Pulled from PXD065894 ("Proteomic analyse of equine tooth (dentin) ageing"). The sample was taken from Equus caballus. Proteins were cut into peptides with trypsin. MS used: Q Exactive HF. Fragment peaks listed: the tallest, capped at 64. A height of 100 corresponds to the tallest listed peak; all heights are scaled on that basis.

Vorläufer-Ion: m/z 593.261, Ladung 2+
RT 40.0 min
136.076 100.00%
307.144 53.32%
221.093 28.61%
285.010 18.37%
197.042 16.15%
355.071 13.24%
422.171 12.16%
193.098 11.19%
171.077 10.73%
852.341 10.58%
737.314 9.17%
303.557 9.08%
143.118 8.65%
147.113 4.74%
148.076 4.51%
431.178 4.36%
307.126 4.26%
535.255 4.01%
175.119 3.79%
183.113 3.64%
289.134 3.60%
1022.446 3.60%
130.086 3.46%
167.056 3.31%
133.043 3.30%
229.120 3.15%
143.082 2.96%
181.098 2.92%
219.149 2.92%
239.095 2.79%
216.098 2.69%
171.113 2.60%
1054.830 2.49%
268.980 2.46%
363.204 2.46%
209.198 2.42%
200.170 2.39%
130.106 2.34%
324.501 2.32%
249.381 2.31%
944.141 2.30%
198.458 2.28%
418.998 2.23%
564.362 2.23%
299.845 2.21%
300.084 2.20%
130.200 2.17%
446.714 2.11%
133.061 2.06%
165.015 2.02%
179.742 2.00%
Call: YGLDSDLN[Deamidated]C[Carbamidomethyl]K
Chance of being right: 99%
Next best: none
Formula: C49H76N12O20S
Cleavages seen: 8 of 9
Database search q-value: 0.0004
Precursor neutral mass: 1184.507 Da
Explained peaks: 147.113 = y1+; 307.144 = y2+; 422.171 = y3+; 535.255 = y4+; 737.314 = y6+; 852.341 = y7+; 1022.446 = y9+; 221.093 = b2+; 130.086 = y1-NH3+; 289.134 = y2-H2O+; 193.098 = a2+; 143.118 = int(GL-CO); 171.113 = int(GL); 229.120 = int(LD); 431.178 = int(LDSD); 133.043 = C(cam) immonium; 136.076 = Y immonium